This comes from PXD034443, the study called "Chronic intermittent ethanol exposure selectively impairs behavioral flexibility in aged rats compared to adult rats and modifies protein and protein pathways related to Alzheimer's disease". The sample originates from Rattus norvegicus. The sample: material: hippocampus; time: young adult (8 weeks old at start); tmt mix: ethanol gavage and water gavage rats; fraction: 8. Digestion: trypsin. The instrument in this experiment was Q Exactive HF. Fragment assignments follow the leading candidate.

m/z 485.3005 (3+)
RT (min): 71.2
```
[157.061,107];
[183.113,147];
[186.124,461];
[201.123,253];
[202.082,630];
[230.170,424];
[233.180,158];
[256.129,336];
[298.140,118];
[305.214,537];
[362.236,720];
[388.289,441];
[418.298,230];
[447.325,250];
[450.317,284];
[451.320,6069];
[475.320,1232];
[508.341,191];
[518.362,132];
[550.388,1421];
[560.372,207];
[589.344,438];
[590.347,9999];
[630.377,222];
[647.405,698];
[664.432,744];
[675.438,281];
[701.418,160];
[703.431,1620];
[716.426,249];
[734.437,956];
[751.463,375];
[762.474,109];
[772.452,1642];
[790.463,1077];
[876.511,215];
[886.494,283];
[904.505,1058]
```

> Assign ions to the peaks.
451.320: y1 +K[TMTpro] | 550.388: y2 +V | 664.432: y3 +N | 751.463: y4 +S | 362.236: b1 +[TMTpro]-G | 475.320: b2 +L | 590.347: b3 +D | 703.431: b4 +I | 790.463: b5 +S | 904.505: b6 +N | 647.405: y3-17 | 734.437: y4-17 | 772.452: b5-18 | 886.494: b6-18 | 447.325: a2 | 675.438: a4 | 876.511: a6 | 183.113: IS-18 internal | 201.123: IS internal | 202.082: SN internal | 305.214: tag ion

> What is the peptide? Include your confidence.
[TMTpro]-GLDISNVK[TMTpro] (99%)

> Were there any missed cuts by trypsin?
No missed cleavages.

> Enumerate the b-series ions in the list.
b1, b2, b3, b4, b5 and b6.